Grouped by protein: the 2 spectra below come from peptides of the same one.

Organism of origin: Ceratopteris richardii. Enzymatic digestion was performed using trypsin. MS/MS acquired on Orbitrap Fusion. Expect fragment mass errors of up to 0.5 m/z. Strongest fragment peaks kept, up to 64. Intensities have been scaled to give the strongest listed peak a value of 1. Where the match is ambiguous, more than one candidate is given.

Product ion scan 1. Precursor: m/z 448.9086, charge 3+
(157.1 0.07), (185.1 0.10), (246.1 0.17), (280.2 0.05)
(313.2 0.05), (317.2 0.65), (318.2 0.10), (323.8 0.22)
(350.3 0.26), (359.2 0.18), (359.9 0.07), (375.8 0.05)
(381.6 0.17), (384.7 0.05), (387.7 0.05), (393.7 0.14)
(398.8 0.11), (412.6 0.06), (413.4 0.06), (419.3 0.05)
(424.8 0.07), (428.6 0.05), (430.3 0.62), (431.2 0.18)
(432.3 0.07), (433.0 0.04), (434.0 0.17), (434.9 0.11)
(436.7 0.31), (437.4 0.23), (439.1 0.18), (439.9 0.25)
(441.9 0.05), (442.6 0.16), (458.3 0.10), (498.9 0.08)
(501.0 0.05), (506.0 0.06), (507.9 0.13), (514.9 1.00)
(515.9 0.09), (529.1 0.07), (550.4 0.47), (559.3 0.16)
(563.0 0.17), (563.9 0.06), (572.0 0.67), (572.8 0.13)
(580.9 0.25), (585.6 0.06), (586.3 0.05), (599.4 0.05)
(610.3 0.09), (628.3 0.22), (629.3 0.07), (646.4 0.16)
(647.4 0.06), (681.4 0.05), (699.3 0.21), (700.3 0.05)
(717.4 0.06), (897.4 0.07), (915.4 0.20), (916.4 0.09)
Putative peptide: ALQESVASELAAR, very high, 99%
Ion assignments: 246.1 [y2] | 317.2 [y3] | 430.3 [y4] | 559.3 [y5] | 280.2 [y5^2] | 646.4 [y6] | 323.8 [y6^2] | 717.4 [y7] | 359.2 [y7^2] | 580.9 [y11^2] | 185.1 [b2] | 313.2 [b3] | 628.3 [b6] | 699.3 [b7] | 393.7 [b8^2] | 915.4 [b9] | 458.3 [b9^2] | 514.9 [b10^2] | 550.4 [b11^2] | 507.9 [y10-18^2] | 572.0 [y11-18^2] | 610.3 [b6-18] | 681.4 [b7-18] | 384.7 [b8-18^2] | 897.4 [b9-18] | 350.3 [b7^2 or y7-18^2] | 431.2 [y4+i] | 647.4 [y6+i] | 916.4 [b9+i]

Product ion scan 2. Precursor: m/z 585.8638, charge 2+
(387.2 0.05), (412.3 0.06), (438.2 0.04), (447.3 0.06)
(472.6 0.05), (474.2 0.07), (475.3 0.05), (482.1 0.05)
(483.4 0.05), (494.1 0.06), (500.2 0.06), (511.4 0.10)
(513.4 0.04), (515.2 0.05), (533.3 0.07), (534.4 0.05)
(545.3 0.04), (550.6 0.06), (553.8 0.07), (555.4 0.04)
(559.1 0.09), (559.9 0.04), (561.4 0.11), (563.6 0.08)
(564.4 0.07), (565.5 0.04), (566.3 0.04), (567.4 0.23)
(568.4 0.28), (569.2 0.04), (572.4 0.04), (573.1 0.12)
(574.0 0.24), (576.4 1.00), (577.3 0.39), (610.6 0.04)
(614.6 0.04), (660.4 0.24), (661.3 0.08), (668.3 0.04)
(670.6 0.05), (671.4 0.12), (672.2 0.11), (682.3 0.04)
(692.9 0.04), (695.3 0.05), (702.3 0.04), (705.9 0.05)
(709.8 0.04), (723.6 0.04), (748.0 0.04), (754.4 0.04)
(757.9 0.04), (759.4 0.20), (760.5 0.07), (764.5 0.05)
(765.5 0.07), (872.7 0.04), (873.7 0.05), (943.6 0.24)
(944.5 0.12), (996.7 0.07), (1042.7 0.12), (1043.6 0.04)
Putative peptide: KVALVVITGDR, very high, 99%
Ion assignments: 561.4 [y5] | 660.4 [y6] | 759.4 [y7] | 872.7 [y8] | 943.6 [y9] | 1042.7 [y10] | 412.3 [b4] | 511.4 [b5] | 610.6 [b6] | 723.6 [b7] | 996.7 [b10] | 576.4 [precursor-18^2] | 661.3 [y6+i] | 760.5 [y7+i] | 944.5 [y9+i] | 1043.6 [y10+i]

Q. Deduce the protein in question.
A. F-ATPase gamma subunit (KP509_22G059100, A0A8T2S5K9).

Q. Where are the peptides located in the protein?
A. KVALVVITGDR (136-146), ALQESVASELAAR (326-338).

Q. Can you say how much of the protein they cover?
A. The protein has 383 residues and they cover 24 of them (6%).